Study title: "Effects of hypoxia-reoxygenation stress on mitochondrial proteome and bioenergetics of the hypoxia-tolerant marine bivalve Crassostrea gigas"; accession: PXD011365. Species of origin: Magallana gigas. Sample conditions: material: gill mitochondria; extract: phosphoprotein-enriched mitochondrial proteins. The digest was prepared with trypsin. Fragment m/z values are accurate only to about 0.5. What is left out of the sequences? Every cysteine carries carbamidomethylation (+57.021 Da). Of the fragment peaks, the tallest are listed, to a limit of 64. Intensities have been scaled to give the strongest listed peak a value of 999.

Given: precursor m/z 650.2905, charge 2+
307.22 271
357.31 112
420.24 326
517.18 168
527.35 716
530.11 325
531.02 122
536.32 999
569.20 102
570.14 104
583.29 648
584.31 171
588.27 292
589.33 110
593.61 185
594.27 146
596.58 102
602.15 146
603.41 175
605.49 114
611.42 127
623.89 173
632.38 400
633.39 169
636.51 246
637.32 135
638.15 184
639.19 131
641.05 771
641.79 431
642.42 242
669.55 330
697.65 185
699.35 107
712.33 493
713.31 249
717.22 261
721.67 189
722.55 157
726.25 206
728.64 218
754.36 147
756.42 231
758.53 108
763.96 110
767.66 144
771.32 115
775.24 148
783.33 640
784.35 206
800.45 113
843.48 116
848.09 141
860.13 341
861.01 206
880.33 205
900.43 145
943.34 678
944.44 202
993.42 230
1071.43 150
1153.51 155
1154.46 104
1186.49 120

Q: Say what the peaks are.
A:
- 307.22: y2
- 420.24: y3
- 517.18: b4
- 536.32: y8(2+)
- 570.14: b5-H2O
- 583.29: y4
- 584.31: y4 iso1
- 588.27: b5
- 589.33: b5 iso1
- 641.05: p-H2O(2+)
- 699.35: b6-H2O
- 712.33: y5
- 713.31: y5 iso1
- 717.22: b6
- 783.33: y6
- 784.35: y6 iso1
- 880.33: b7
- 943.34: y7
- 944.44: y7 iso1
- 993.42: b8
- 1071.43: y8
- 1153.51: b9
- 1154.46: b9 iso1
- 1186.49: y9

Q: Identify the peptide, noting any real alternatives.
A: IDQCAEYLCK
How sure: high, 99%

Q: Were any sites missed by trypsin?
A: None present.

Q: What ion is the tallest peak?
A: Identity of m/z 536.32: y8(2+) - the last 8 residues (QCAEYLCK), charge 2+.

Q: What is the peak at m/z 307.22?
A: The annotation at m/z 307.22 is y2, which stands for the last 2 residues (CK), charge 1+.

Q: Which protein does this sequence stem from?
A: ATP-citrate synthase (CGI_10025561, K1RTR1), residues 218 to 227 (not unique: other genes encoding it, 1).